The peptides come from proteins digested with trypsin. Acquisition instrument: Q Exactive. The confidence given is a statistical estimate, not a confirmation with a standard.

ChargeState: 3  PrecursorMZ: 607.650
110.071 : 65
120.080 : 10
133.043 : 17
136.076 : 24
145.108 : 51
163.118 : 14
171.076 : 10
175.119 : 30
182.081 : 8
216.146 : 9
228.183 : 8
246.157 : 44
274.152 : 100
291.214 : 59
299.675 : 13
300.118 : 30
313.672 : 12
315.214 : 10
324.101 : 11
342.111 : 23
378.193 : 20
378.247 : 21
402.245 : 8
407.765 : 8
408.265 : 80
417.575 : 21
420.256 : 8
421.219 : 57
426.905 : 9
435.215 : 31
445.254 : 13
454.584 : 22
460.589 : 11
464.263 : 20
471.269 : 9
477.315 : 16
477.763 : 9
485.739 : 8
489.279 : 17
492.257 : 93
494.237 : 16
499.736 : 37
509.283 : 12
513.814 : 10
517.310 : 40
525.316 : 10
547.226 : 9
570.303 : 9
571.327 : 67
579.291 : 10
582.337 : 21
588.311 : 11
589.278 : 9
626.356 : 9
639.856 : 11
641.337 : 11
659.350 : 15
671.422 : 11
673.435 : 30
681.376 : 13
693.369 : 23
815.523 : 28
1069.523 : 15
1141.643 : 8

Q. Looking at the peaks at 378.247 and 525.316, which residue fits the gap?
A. It works out to 147.069, which fits phenylalanine (F) (residue mass 147.068).

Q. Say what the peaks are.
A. imm. H at 110.071 | imm. F at 120.080 | tag ion at 145.108 | y(1) at 291.214 | b(5)^2 at 313.672 | b(6)^2 at 378.193 | y(2) at 378.247 | b(3) at 402.245 | b(7)^2 at 435.215 | b(4)-H2O at 471.269 | b(4) at 489.279 | b(8)^2 at 499.736 | y(3) at 525.316 | y(4) at 582.337 | y(5)-NH3 at 693.369

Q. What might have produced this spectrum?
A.
1. [+144.1021]-GSLSHENEIQGFSK[+144.1021] [secure]